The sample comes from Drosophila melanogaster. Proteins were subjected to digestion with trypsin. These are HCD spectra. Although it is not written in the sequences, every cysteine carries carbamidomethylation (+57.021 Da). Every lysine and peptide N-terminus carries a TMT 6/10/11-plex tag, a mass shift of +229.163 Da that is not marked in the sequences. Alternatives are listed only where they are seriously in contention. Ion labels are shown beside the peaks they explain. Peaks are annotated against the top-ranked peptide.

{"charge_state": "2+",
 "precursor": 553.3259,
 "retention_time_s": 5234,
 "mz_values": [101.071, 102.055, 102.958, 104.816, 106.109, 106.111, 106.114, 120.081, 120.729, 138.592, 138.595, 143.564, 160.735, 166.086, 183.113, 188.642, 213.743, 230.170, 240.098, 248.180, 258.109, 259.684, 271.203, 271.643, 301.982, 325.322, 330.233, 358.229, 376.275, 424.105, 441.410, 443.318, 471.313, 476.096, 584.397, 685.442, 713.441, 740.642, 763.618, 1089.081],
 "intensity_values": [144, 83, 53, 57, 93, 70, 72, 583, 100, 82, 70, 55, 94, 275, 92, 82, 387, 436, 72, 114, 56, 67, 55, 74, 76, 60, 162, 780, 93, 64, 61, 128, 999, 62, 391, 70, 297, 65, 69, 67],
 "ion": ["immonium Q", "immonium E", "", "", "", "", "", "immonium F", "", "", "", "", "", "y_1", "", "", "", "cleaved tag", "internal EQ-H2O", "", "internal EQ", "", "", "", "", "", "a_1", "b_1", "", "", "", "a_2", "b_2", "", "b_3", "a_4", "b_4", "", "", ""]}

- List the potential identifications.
  QLIEQVF [95%]

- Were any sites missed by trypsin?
  Count: 0.